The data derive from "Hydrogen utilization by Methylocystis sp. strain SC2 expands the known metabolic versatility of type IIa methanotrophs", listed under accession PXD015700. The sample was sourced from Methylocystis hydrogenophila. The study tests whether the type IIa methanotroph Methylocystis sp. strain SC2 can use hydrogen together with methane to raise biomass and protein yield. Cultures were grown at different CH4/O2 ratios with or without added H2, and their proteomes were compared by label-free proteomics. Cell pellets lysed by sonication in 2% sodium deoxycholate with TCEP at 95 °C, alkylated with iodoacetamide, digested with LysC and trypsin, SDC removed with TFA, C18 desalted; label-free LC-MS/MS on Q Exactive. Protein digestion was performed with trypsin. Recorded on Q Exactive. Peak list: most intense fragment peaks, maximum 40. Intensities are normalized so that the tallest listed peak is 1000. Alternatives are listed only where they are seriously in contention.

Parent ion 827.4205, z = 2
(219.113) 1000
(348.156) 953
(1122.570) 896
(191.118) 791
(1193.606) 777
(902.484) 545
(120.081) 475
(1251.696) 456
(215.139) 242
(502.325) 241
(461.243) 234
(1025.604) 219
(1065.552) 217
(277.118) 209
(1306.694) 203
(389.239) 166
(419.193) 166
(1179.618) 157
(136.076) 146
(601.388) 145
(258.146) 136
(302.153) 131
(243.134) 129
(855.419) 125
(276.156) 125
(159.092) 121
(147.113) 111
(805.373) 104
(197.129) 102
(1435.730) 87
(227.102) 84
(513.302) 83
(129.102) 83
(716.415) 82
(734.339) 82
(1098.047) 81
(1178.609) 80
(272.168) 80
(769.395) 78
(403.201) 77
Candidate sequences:
#1 AFEIAGYGEDVLIEK | 99%
Mods: none
Elemental formula: C76H116N16O25
Theoretical neutral mass: 1652.8298 Da
Matched intensity: 78%
Precursor neutral mass: 1652.826 Da
Order taken from the database: A1-F2, G8-E9
Assigned peaks:
(219.113) 1000 = b2
(348.156) 953 = b3
(1122.570) 896 = y10
(191.118) 791 = a2
(1193.606) 777 = y11
(902.484) 545 = y8
(120.081) 475 = imm F
(1251.696) 456 = ?
(215.139) 242 = internal EI-CO
(502.325) 241 = y4
(461.243) 234 = b4
(1025.604) 219 = ?
(1065.552) 217 = y9
(277.118) 209 = internal FE
(1306.694) 203 = y12
(389.239) 166 = y3
(419.193) 166 = ?
(1179.618) 157 = ?
(136.076) 146 = imm Y
(601.388) 145 = y5
(258.146) 136 = y2-H2O
(302.153) 131 = ?
(243.134) 129 = internal EI
(855.419) 125 = ?
(276.156) 125 = y2
(159.092) 121 = ?
(147.113) 111 = y1
(805.373) 104 = ?
(197.129) 102 = ?
(1435.730) 87 = y13
(227.102) 84 = ?
(513.302) 83 = ?
(129.102) 83 = y1-H2O
(716.415) 82 = y6
(734.339) 82 = ?
(1098.047) 81 = ?
(1178.609) 80 = ?
(272.168) 80 = ?
(769.395) 78 = ?
(403.201) 77 = ?